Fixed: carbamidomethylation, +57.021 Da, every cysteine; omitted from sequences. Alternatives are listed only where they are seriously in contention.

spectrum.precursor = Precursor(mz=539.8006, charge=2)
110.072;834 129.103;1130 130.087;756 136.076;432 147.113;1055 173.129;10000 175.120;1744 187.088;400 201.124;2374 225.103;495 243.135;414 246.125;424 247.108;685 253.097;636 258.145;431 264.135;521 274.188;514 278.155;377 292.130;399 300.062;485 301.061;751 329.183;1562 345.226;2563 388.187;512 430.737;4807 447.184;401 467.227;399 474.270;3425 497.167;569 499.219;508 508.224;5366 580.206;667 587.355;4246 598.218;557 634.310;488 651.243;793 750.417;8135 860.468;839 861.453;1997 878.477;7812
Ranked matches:
- SIQYLEAVR, secure
PTMs: none | Precursor error: +4.4 ppm | Bonds covered: 7 of 8 | From protein: Aminoacylase-1 (ACY1, Q03154) | Organism: Homo sapiens | Precursor neutral mass: 1077.587 Da | Order not fixed by the main ion series: S1-I2
Marked peaks:
- 175.12: y1 +R
- 274.19: y2 +V
- 345.23: y3 +A
- 474.27: y4 +E
- 587.36: y5 +L
- 750.42: y6 +Y
- 878.48: y7 +Q
- 201.12: b2 +SI
- 329.18: b3 +Q
- 860.47: y7-H2O
- 861.45: y7-NH3
- 430.74: y7-H2O^2+
- 173.13: a2
- 243.14: int(LE)
- 264.14: int(QY-CO)
- 292.13: int(QY)
- 136.08: imm Y

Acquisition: Source species: Homo sapiens. Fragmentation | HCD.